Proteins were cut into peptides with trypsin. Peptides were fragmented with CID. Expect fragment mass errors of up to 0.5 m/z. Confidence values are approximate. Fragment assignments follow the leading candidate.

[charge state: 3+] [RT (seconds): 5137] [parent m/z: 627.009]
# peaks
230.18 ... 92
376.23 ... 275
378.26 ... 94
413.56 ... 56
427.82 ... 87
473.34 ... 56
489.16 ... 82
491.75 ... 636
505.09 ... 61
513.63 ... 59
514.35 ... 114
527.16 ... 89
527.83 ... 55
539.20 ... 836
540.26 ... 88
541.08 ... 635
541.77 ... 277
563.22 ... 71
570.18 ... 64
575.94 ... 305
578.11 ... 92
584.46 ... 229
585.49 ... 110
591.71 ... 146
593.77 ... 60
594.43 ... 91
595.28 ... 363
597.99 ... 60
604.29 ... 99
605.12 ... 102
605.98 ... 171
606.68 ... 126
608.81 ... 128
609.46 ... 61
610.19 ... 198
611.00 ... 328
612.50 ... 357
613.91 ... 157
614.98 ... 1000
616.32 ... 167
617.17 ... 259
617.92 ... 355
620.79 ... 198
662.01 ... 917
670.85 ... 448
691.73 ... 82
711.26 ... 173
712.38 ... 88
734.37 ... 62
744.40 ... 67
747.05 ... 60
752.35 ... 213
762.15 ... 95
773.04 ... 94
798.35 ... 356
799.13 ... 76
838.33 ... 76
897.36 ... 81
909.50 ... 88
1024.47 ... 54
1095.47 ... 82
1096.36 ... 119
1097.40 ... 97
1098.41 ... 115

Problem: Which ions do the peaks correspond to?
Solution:
mz,ion
376.23,y1 +K(+229.16)
539.20,y2 +Y
610.19,y3 +A
711.26,y4 +T
798.35,y5 +S
897.36,y6 +V
513.63,y7^2 +Q
563.22,y8^2 +V
378.26,b4^2
427.82,b5^2 +V
491.75,b6^2 +Q
541.08,b7^2 +V
670.85,b10^2 +STA
752.35,b11^2 +Y
540.26,y2 13C
712.38,y4 13C

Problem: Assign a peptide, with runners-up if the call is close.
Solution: (+229.16)-SWHDVQVSTAYK(+229.16)
Confidence in the match: very strong, 99%